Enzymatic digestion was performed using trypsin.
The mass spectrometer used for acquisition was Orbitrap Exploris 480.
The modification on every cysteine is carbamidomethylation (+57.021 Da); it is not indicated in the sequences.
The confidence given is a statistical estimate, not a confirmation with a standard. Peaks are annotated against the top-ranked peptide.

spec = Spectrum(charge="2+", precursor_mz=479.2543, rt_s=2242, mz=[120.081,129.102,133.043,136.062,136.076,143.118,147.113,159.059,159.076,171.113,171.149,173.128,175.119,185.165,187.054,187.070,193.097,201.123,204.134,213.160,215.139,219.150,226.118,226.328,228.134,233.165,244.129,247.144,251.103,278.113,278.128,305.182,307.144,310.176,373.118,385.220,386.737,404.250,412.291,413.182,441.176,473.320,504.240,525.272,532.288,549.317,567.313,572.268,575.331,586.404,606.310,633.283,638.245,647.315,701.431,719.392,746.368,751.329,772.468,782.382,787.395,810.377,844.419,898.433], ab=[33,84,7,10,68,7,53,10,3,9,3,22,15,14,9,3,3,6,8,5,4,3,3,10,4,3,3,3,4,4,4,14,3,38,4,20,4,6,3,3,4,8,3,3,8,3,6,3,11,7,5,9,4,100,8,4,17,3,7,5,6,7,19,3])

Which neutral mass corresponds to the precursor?
Taking the proton mass 1.00728 off the m/z and then multiplying by 2 gives 956.494 Da.

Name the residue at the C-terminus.
Lysine, K.

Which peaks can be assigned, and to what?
[(147.113, "y1 +K"), (204.134, "y2 +G"), (305.182, "y3 +T"), (404.250, "y4 +V"), (567.313, "y5 +Y"), (787.395, "y7 +GY"), (844.419, "y8 +G"), (171.113, "b2 +LG"), (228.134, "b3 +G"), (129.102, "y1-H2O"), (143.118, "a2"), (278.113, "internal GGY"), (441.176, "internal GGYY"), (136.076, "imm(Y)")]

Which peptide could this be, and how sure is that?
LGGYYVTGK - confident, 99%
Probably co-isolated: RLDFDYK (2+), giving y2 310.176, b3 385.220, b4 532.288, y4 572.268, b5 647.315, b6 810.377